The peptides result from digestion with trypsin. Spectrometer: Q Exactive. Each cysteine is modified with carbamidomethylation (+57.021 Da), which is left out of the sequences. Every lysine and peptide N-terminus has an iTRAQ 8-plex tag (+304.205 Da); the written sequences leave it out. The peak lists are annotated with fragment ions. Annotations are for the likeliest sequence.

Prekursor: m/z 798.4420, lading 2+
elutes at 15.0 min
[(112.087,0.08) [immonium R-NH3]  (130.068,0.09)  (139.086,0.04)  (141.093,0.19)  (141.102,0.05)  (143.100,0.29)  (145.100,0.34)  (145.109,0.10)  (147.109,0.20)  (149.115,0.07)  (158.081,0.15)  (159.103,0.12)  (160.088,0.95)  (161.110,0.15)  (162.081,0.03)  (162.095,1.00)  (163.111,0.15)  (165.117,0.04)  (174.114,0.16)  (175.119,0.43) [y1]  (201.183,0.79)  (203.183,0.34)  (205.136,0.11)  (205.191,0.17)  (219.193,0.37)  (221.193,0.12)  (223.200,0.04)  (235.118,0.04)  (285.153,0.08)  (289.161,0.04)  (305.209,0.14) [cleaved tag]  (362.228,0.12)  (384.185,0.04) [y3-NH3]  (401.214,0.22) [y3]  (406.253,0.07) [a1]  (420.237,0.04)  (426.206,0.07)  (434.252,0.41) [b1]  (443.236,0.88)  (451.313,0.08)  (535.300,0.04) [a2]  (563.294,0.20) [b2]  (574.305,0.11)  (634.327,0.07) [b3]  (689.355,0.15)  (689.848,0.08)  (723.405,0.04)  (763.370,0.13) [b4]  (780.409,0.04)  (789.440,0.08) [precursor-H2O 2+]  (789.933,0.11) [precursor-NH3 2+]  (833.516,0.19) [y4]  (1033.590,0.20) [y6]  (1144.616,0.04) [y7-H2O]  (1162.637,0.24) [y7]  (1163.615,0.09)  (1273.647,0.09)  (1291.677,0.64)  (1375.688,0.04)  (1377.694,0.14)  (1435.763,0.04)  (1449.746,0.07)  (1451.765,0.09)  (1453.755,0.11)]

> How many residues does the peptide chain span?
The peptide has 8 residues.

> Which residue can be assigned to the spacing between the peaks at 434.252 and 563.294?
The spacing comes out at 129.042. That corresponds to glutamate (E), residue mass 129.043.

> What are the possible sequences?
- EEAEKPER, high